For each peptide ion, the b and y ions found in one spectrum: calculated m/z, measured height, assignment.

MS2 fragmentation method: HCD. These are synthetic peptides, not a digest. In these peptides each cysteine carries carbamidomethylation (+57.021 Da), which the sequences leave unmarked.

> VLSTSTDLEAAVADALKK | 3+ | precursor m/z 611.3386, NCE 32
147.113 / 60 [y(1)]
213.160 / 470 [b(2)]
275.208 / 90 [y(2)]
300.192 / 50 [b(3)]
372.734 / 30 [y(7)²⁺]
388.292 / 40 [y(3)]
408.253 / 30 [y(8)²⁺]
443.771 / 30 [y(9)²⁺]
459.329 / 120 [y(4)]
564.835 / 20 [y(11)²⁺]
574.356 / 100 [y(5)]
622.348 / 50 [y(12)²⁺]
645.393 / 340 [y(6)]
672.872 / 120 [y(13)²⁺]
704.346 / 20 [b(7)]
716.388 / 280 [y(14)²⁺]
744.461 / 270 [y(7)]
766.912 / 180 [y(15)²⁺]
810.428 / 999 [y(16)²⁺]
815.499 / 340 [y(8)]
866.970 / 160 [y(17)²⁺]
886.536 / 460 [y(9)]
1015.578 / 340 [y(10)]
1128.662 / 130 [y(11)]
1243.689 / 110 [y(12)]
1344.737 / 40 [y(13)]
1431.769 / 40 [y(14)]

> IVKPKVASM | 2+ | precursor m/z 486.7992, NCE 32
150.058 / 200 [y(1)]
213.160 / 140 [b(2)]
237.090 / 200 [y(2)]
308.127 / 10 [y(3)]
316.675 / 10 [y(6)²⁺]
380.723 / 210 [y(7)²⁺]
407.196 / 40 [y(4)]
430.257 / 30 [y(8)²⁺]
535.291 / 80 [y(5)]
632.344 / 999 [y(6)]
665.471 / 30 [b(6)]
736.508 / 40 [b(7)]
760.439 / 619 [y(7)]
823.540 / 20 [b(8)]
859.507 / 110 [y(8)]

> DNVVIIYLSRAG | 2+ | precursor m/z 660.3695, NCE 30
147.076 / 20 [y(2)]
230.077 / 999 [b(2)]
303.178 / 90 [y(3)]
329.146 / 949 [b(3)]
390.210 / 180 [y(4)]
428.214 / 440 [b(4)]
503.294 / 180 [y(5)]
541.298 / 170 [b(5)]
654.382 / 40 [b(6)]
666.357 / 529 [y(6)]
779.441 / 669 [y(7)]
892.525 / 869 [y(8)]
991.594 / 480 [y(9)]
1090.662 / 50 [y(10)]
1173.663 / 20 [b(10)]

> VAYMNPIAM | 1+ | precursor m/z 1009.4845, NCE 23
334.180 / 120 [y(3)]
431.232 / 919 [y(4)]
545.275 / 330 [y(5)]
579.260 / 569 [b(5)]
676.312 / 210 [b(6)]
789.396 / 549 [b(7)]
839.379 / 150 [y(7)]
860.433 / 999 [b(8)]

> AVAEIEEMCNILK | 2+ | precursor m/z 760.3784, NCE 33
147.113 / 160 [y(1)]
171.113 / 989 [b(2)]
242.150 / 579 [b(3)]
260.197 / 190 [y(2)]
371.193 / 529 [b(4)]
373.281 / 70 [y(3)]
484.277 / 50 [b(5)]
487.324 / 180 [y(4)]
575.286 / 20 [y(9)²⁺]
613.319 / 30 [b(6)]
647.354 / 340 [y(5)]
742.362 / 20 [b(7)]
778.395 / 370 [y(6)]
907.438 / 529 [y(7)]
1036.480 / 999 [y(8)]
1149.564 / 529 [y(9)]
1260.560 / 60 [b(11)]
1278.607 / 180 [y(10)]
1349.644 / 330 [y(11)]

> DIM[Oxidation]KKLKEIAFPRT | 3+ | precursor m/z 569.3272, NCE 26
120.066 / 114 [y(1)]
229.118 / 159 [b(2)]
260.648 / 23 [y(4)²⁺]
296.166 / 23 [y(5)²⁺]
352.708 / 45 [y(6)²⁺]
373.219 / 386 [y(3)]
376.154 / 79 [b(3)]
417.229 / 34 [y(7)²⁺]
437.265 / 522 [b(7)²⁺]
481.277 / 148 [y(8)²⁺]
501.786 / 409 [b(8)²⁺]
504.249 / 23 [b(4)]
520.288 / 522 [y(4)]
537.819 / 102 [y(9)²⁺]
558.328 / 999 [b(9)²⁺]
591.325 / 988 [y(5)]
593.847 / 500 [b(10)²⁺]
601.866 / 159 [y(10)²⁺]
632.344 / 68 [b(5)]
665.914 / 193 [y(11)²⁺]
667.381 / 250 [b(11)²⁺]
704.409 / 352 [y(6)]
739.432 / 465 [y(12)²⁺]
745.428 / 79 [b(6)]
833.452 / 284 [y(7)]
873.523 / 45 [b(7)]
1002.565 / 23 [b(8)]

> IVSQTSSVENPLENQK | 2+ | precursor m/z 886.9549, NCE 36
147.113 / 70 [y(1)]
213.160 / 450 [b(2)]
275.171 / 70 [y(2)]
300.192 / 90 [b(3)]
389.214 / 480 [y(3)]
428.250 / 30 [b(4)]
518.257 / 320 [y(4)]
529.298 / 30 [b(5)]
631.341 / 70 [y(5)]
728.394 / 999 [y(6)]
842.437 / 330 [y(7)]
971.479 / 270 [y(8)]
1070.548 / 140 [y(9)]
1157.580 / 170 [y(10)]
1244.612 / 190 [y(11)]
1345.659 / 150 [y(12)]
1560.750 / 30 [y(14)]

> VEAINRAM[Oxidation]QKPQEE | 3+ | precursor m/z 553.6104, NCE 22
148.060 / 30 [y(1)]
229.118 / 320 [b(2)]
300.155 / 60 [b(3)]
502.214 / 20 [y(4)]
623.796 / 100 [y(10)²⁺]
680.338 / 130 [y(11)²⁺]
715.856 / 999 [y(12)²⁺]
780.378 / 220 [y(13)²⁺]